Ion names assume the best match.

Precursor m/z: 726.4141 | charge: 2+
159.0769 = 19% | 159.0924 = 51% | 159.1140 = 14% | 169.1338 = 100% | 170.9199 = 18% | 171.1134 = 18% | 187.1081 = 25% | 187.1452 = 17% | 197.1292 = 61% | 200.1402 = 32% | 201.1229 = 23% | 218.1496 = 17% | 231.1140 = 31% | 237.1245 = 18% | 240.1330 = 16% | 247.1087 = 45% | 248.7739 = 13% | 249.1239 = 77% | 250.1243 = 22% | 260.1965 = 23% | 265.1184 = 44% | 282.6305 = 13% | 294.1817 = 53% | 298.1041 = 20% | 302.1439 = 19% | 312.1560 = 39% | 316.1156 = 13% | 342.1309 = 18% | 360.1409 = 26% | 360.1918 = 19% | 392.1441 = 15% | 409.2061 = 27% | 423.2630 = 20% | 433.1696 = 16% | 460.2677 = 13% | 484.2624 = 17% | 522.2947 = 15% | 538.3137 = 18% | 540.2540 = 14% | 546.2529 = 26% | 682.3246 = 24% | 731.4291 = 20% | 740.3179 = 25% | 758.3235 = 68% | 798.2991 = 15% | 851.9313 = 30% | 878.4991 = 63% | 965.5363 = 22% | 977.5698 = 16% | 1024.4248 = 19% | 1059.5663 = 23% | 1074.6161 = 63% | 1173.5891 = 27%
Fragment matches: 200.1402: y2-H2O; 201.1229: y2-NH3; 218.1496: y2; 237.1245: a2; 247.1087: b2-H2O; 265.1184: b2; 360.1918: b3-H2O; 731.4291: y7; 878.4991: y8; 977.5698: y9; 1074.6161: y10
Proposed sequence: YTLPVFGTILEAK (prob. 0.99)
Intensity explained: 24%; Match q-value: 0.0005; Residues the ladder does not order: Y1-T2, G7-E11, A12-K13

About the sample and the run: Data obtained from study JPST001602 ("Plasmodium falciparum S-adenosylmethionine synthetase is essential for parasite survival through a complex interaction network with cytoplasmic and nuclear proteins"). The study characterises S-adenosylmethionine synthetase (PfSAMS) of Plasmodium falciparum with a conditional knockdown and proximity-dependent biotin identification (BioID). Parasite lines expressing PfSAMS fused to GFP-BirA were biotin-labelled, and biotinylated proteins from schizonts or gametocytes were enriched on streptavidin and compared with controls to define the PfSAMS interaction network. Conditions of this sample: organism: Plasmodium falciparum; strain: NF54; extract: streptavidin pull-down of biotinylated proteins; method: nanoLC-MS/MS Orbitrap Exploris 480 DDA positive mode. Proteolysis: trypsin. Fragmentation = HCD.